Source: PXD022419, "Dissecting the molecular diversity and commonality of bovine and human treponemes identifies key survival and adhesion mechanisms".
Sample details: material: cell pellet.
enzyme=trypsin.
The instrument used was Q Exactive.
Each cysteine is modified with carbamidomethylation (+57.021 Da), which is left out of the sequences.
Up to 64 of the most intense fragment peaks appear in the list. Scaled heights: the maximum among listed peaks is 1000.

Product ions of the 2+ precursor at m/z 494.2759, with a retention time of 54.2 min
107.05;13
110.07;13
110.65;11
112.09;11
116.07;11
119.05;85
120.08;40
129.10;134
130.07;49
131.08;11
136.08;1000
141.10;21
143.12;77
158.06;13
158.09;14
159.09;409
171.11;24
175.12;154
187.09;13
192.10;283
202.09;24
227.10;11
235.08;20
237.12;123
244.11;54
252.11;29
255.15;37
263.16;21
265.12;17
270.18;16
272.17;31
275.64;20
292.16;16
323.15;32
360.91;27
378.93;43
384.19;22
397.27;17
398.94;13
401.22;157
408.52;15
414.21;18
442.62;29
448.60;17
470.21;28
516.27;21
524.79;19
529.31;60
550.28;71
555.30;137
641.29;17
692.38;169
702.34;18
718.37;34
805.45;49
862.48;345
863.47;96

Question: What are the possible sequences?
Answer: VGLYPWPR
Est. probability: 90%

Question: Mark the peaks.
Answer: 136.08: immonium Y, 159.09: immonium W, 175.12: y1, 555.30: y4, 129.10: a2, 143.12: int(GL-CO), 255.15: y2-NH3, 718.37: y5, 272.17: y2, 171.11: int(GL), 270.18: b3, 158.09: y1-NH3, 112.09: immonium R-NH3

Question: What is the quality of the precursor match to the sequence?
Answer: The calculated m/z equals 494.2742; accordingly, the error equals +3.5 ppm.

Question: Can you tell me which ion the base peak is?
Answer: You are looking at immonium Y at m/z 136.08, which corresponds to the immonium ion of tyrosine.

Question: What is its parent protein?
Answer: Guanylate cyclase domain-containing protein (HMPREF9195_02277, A0AA87NST4, Treponema medium), residues 66 to 73.

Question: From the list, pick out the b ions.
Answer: b3.